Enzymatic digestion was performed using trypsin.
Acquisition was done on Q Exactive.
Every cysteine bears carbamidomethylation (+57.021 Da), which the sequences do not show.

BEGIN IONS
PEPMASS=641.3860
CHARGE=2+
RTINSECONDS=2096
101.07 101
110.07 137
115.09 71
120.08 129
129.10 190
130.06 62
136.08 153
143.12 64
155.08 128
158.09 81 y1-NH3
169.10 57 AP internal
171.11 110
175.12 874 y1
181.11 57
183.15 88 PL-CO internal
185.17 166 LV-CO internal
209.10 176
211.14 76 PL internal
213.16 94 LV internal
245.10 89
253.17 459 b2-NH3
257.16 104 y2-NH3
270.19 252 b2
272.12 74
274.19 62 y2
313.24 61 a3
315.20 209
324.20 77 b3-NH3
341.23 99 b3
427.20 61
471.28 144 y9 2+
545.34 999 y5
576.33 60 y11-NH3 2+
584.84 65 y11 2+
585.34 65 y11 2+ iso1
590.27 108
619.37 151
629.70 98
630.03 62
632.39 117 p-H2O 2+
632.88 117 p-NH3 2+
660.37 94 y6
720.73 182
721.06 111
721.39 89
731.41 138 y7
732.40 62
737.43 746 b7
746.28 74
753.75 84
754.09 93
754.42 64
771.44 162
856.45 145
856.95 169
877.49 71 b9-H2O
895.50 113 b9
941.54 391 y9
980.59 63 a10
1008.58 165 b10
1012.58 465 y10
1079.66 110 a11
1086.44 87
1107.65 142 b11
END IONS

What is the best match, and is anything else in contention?
IRAPLADGTLVR
Est. probability: 0.99

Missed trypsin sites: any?
1 missed: after R2.

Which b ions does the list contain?
b2, b3, b7, b9, b10 and b11.

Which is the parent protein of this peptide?
Zn-containing alcohol dehydrogenase (FRAAL4829, Q0RGB8), residues 127 to 138.

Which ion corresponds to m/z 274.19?
m/z 274.19: y2, the last 2 residues (VR), charge 1+.